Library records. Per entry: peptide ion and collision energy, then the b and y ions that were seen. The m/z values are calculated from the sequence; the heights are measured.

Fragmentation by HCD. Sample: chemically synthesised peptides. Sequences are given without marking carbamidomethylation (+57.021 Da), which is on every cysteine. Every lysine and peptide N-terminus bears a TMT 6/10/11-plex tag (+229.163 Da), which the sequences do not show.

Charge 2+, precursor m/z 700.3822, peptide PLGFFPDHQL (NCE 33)
MZ=132.102 i=2 ion=y1
MZ=260.160 i=17 ion=y2
MZ=397.219 i=29 ion=y3
MZ=440.307 i=13 ion=b2
MZ=497.328 i=13 ion=b3
MZ=512.246 i=2 ion=y4
MZ=570.806 i=78 ion=b8^2
MZ=609.299 i=29 ion=y5
MZ=634.835 i=100 ion=b9^2
MZ=756.367 i=6 ion=y6
MZ=791.465 i=90 ion=b5
MZ=888.518 i=2 ion=b6
MZ=903.436 i=1 ion=y7
MZ=960.457 i=4 ion=y8
MZ=1003.545 i=91 ion=b7
MZ=1073.542 i=2 ion=y9
MZ=1140.604 i=25 ion=b8

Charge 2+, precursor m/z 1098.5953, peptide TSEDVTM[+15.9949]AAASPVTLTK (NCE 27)
MZ=331.218 i=21 ion=b1
MZ=376.276 i=44 ion=y1
MZ=477.323 i=40 ion=y2
MZ=547.292 i=23 ion=b3
MZ=590.407 i=26 ion=y3
MZ=662.319 i=97 ion=b4
MZ=691.455 i=45 ion=y4
MZ=761.388 i=41 ion=b5
MZ=862.436 i=33 ion=b6
MZ=887.576 i=100 ion=y6
MZ=974.608 i=71 ion=y7
MZ=1009.471 i=26 ion=b7
MZ=1045.646 i=61 ion=y8
MZ=1080.508 i=44 ion=b8
MZ=1116.683 i=31 ion=y9
MZ=1151.545 i=33 ion=b9
MZ=1187.720 i=28 ion=y10
MZ=1222.582 i=36 ion=b10
MZ=1309.614 i=44 ion=b11
MZ=1435.803 i=19 ion=y12
MZ=1534.871 i=19 ion=y13

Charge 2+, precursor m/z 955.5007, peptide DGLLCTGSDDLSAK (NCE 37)
MZ=345.197 i=64 ion=b1
MZ=376.276 i=66 ion=y1
MZ=402.219 i=64 ion=b2
MZ=447.313 i=38 ion=y2
MZ=515.303 i=100 ion=b3
MZ=534.345 i=43 ion=y3
MZ=628.387 i=47 ion=b4
MZ=647.429 i=50 ion=y4
MZ=762.456 i=23 ion=y5
MZ=788.417 i=21 ion=b5
MZ=877.483 i=5 ion=y6
MZ=889.465 i=7 ion=b6
MZ=946.487 i=10 ion=b7
MZ=964.515 i=5 ion=y7
MZ=1021.536 i=13 ion=y8
MZ=1033.519 i=3 ion=b8
MZ=1122.584 i=10 ion=y9
MZ=1148.546 i=10 ion=b9
MZ=1263.572 i=21 ion=b10
MZ=1282.615 i=10 ion=y10
MZ=1376.656 i=4 ion=b11
MZ=1395.699 i=5 ion=y11
MZ=1463.689 i=3 ion=b12
MZ=1534.726 i=2 ion=b13
MZ=1565.804 i=4 ion=y13

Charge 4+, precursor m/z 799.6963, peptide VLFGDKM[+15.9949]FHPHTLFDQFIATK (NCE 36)
MZ=329.239 i=9 ion=b1
MZ=376.276 i=54 ion=y1
MZ=442.323 i=7 ion=b2
MZ=477.323 i=53 ion=y2
MZ=517.292 i=6 ion=y11^3
MZ=548.361 i=100 ion=y3
MZ=559.852 i=3 ion=b6^2
MZ=589.391 i=4 ion=b3
MZ=595.329 i=12 ion=y13^3
MZ=629.011 i=10 ion=b12^3
MZ=661.445 i=59 ion=y4
MZ=666.706 i=4 ion=b13^3
MZ=706.903 i=10 ion=y10^2
MZ=715.729 i=9 ion=b14^3
MZ=754.071 i=33 ion=b15^3
MZ=761.440 i=33 ion=b5
MZ=775.432 i=73 ion=y11^2
MZ=796.757 i=46 ion=b16^3
MZ=808.513 i=32 ion=y5
MZ=845.780 i=14 ion=b17^3
MZ=892.488 i=7 ion=y13^2
MZ=936.572 i=14 ion=y6
MZ=1051.599 i=17 ion=y7
MZ=1130.603 i=10 ion=b15^2
MZ=1198.667 i=12 ion=y8
MZ=1268.167 i=5 ion=b17^2
MZ=1311.751 i=7 ion=y9
MZ=1412.801 i=6 ion=y10

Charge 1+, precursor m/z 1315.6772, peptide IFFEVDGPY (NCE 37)
MZ=279.134 i=12 ion=y2
MZ=336.155 i=3 ion=y3
MZ=343.254 i=99 ion=b1
MZ=490.323 i=100 ion=b2
MZ=637.391 i=60 ion=b3
MZ=766.434 i=93 ion=b4
MZ=865.502 i=11 ion=b5
MZ=980.529 i=31 ion=b6
MZ=1037.551 i=5 ion=b7

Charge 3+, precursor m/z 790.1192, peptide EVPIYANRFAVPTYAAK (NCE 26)
MZ=359.213 i=80 ion=b1
MZ=376.276 i=45 ion=y1
MZ=440.260 i=11 ion=y6^2
MZ=447.313 i=24 ion=y2
MZ=458.281 i=75 ion=b2
MZ=489.795 i=1 ion=y7^2
MZ=518.350 i=18 ion=y3
MZ=555.334 i=4 ion=b3
MZ=586.835 i=19 ion=b8^2
MZ=660.369 i=7 ion=b9^2
MZ=668.418 i=22 ion=b4
MZ=676.898 i=2 ion=y10^2
MZ=681.413 i=17 ion=y4
MZ=695.888 i=17 ion=b10^2
MZ=733.919 i=4 ion=y11^2
MZ=745.422 i=23 ion=b11^2
MZ=769.438 i=11 ion=y12^2
MZ=782.461 i=11 ion=y5
MZ=831.481 i=16 ion=b5
MZ=844.472 i=7 ion=b13^2
MZ=850.970 i=8 ion=y13^2
MZ=879.514 i=81 ion=y6
MZ=902.518 i=12 ion=b6
MZ=907.512 i=3 ion=y14^2
MZ=926.004 i=6 ion=b14^2
MZ=956.038 i=100 ion=y15^2
MZ=961.522 i=9 ion=b15^2
MZ=978.582 i=9 ion=y7
MZ=997.041 i=9 ion=b16^2
MZ=1005.572 i=33 ion=y16^2
MZ=1016.561 i=6 ion=b7
MZ=1049.619 i=7 ion=y8
MZ=1196.688 i=11 ion=y9
MZ=1489.836 i=7 ion=b11

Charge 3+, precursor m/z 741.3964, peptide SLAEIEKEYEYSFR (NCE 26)
MZ=175.119 i=35 ion=y1
MZ=317.202 i=10 ion=b1
MZ=322.187 i=4 ion=y2
MZ=430.286 i=7 ion=b2
MZ=501.323 i=5 ion=b3
MZ=572.283 i=42 ion=y4
MZ=615.379 i=15 ion=b7^2
MZ=630.366 i=26 ion=b4
MZ=675.848 i=51 ion=y8^2
MZ=679.900 i=49 ion=b8^2
MZ=701.325 i=5 ion=y5
MZ=761.432 i=20 ion=b9^2
MZ=796.912 i=41 ion=y10^2
MZ=825.953 i=100 ion=b10^2
MZ=861.433 i=7 ion=y11^2
MZ=864.389 i=15 ion=y6
MZ=872.493 i=21 ion=b6
MZ=896.951 i=18 ion=y12^2
MZ=907.485 i=20 ion=b11^2
MZ=951.001 i=30 ion=b12^2
MZ=953.493 i=13 ion=y13^2

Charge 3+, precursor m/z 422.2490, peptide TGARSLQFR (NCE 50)
MZ=175.119 i=100 ion=y1
MZ=308.192 i=31 ion=b4^2
MZ=322.187 i=18 ion=y2
MZ=331.218 i=31 ion=b1
MZ=351.708 i=10 ion=b5^2
MZ=388.239 i=58 ion=b2
MZ=450.246 i=20 ion=y3
MZ=459.276 i=30 ion=b3
MZ=563.330 i=12 ion=y4
MZ=650.362 i=18 ion=y5